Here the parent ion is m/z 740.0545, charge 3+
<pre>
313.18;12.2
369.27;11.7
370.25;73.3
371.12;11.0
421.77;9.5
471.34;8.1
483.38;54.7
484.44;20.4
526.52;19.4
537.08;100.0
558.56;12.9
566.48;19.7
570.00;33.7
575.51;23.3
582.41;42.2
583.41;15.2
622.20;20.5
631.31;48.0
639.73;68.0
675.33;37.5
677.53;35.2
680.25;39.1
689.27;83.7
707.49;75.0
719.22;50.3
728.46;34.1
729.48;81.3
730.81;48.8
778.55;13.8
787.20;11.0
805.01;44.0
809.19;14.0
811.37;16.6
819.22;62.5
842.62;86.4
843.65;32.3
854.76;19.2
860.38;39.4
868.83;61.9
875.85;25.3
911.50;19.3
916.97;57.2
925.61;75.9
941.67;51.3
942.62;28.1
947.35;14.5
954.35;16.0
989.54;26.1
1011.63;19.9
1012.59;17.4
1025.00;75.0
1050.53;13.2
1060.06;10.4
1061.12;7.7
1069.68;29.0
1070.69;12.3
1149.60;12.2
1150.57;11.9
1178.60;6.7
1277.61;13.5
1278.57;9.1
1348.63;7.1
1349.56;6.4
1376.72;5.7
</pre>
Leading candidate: VPEEEK(+8)DTNVQVLM(ox)VLGAGR(+10) (0.99)
Elemental formula: C81[13C]12H158N20[15N]6O33S; Theoretical neutral mass: 2217.1430 Da; Intensity explained: 52%; Bonds covered: 12 of 19; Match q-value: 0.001; Taxon: Homo sapiens; Precursor neutral mass: 2217.142 Da; Residues the ladder does not order: E4-N9, A18-R20
Fragment ions: {"842.62": "y8", "689.27": "b12++", "729.48": "y7", "707.49": "y19+++", "370.25": "y4", "639.73": "b11++", "819.22": "b14++", "868.83": "b15++", "483.38": "y5", "941.67": "y9", "582.41": "y6", "843.65": "y8 isotope", "1069.68": "y10", "942.62": "y9 isotope", "575.51": "b10++", "484.44": "y5 isotope", "1011.63": "y18++", "566.48": "b10-H2O++", "583.41": "y6 isotope", "947.35": "y17++", "809.19": "y15-H2O++", "1277.61": "b11", "1050.53": "b9", "1070.69": "y10 isotope", "1149.60": "b10", "313.18": "y3", "371.12": "y4 isotope", "1060.06": "y19++", "421.77": "y8++", "1278.57": "b11 isotope", "471.34": "y9++", "1376.72": "b12"}

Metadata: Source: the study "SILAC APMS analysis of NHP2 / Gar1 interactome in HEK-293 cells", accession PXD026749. The sample derives from Homo sapiens. Sample details: strain: HEK293 Flp-In T-REx; material: GFP-Trap immunoprecipitate from whole-cell extract; treatment: doxycycline induction of GFP-tagged bait; time: 3 h induction; extract: SDS-PAGE gel slices, in-gel trypsin digest; mixed silac conditions: parental control cells (light), GFP-NHP2 (medium), GFP-GAR1 (heavy). The proteins underwent trypsin digestion. What were the spectra measured on? LTQ Orbitrap Elite. Fragment masses are of low resolution, good to about 0.5 m/z.